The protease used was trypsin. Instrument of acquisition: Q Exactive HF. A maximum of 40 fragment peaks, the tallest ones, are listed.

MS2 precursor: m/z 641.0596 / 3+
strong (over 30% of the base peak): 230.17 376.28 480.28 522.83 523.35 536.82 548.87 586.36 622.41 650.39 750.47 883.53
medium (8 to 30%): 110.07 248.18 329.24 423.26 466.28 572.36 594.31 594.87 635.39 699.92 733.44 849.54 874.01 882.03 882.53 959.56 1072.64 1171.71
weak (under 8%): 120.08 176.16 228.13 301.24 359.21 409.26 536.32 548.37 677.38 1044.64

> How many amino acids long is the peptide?
10 residues.

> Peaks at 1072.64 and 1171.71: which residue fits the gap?
The gap equals 99.07 and corresponds to valine (V), which has a residue mass of 99.07.

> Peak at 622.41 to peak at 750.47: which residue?
The gap amounts to 128.06; the matching residue is glutamine (Q) at residue mass 128.06.

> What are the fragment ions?
376.28,y1
523.35,y2
622.41,y3
750.47,y4
849.54,y5
359.21,b1
423.26,b3^2+
959.56,b4
480.28,b4^2+
1072.64,b5
536.82,b5^2+
1171.71,b6
586.36,b6^2+
650.39,b7^2+
699.92,b8^2+
733.44,y4-NH3
1044.64,a5
635.39,parent-NH3^3+
228.13,int(NL)
120.08,imm. F
230.17,whole tag

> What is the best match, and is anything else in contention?
(tmt)-EK(tmt)ENLVQVFK(tmt) - near certain

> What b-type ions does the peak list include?
b1, b3, b4, b5, b6, b7 and b8.

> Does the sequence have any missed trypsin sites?
1, located after K2.

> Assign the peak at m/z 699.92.
You are looking at b8^2+ at m/z 699.92, which corresponds to the first 8 residues (EKENLVQV), charge 2+.